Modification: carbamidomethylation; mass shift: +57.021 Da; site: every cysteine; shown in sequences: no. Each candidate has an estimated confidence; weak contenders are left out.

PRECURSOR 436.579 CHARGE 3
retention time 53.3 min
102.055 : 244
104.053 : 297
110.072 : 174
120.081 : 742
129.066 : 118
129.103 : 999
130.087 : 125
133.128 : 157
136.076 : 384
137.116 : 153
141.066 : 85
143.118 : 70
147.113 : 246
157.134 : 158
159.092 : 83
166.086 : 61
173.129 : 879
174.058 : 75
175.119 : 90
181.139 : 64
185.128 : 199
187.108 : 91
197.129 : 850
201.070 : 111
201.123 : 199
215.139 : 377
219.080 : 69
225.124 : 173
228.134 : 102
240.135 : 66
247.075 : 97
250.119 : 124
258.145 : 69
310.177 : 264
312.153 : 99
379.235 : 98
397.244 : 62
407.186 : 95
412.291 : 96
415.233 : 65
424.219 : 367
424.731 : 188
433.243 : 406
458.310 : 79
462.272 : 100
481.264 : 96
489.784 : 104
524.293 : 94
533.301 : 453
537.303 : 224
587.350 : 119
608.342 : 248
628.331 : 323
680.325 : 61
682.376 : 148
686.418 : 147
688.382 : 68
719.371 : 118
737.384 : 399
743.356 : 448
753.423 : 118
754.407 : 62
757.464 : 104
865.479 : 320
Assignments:
147.11: y1
310.18: y2
424.22: y3
537.30: y4
608.34: y5
737.38: y6
865.48: y7
433.24: y7 2+
489.78: y8 2+
533.30: y9 2+
129.10: y1-H2O
130.09: y1-NH3
719.37: y6-H2O
424.73: y7-NH3 2+
524.29: y9-H2O 2+
225.12: b2-H2O
312.15: b3-H2O
682.38: b6-H2O
102.06: a1
215.14: a2
157.13: int AL-CO
173.13: int LS-CO
185.13: int AL
201.12: int LS
228.13: int LN
240.14: int KE-H2O
258.15: int KE
136.08: Imm-Y
Candidate: ELSIKEALNYK
Probability correct: 0.99
Molecular formula: C59H98N14O19 | Monoisotopic mass: 1306.7133 Da | Matched intensity: 58% | Source protein: RNA polymerase-associated protein RTF1 homolog (RTF1, Q92541) | Position in protein: 476-486 | Taxon: Homo sapiens | Observed mass: 1306.715 Da

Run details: The sample originates from Homo sapiens. The sample: extract: whole proteome; method: triplex SILAC (light/medium/heavy), basic reversed-phase fractionation, Q Exactive; silac mix: light DMSO, medium lenalidomide 1 uM, heavy lenalidomide 10 uM; fraction: 07. The peptides come from proteins digested with trypsin. Frag. method: HCD.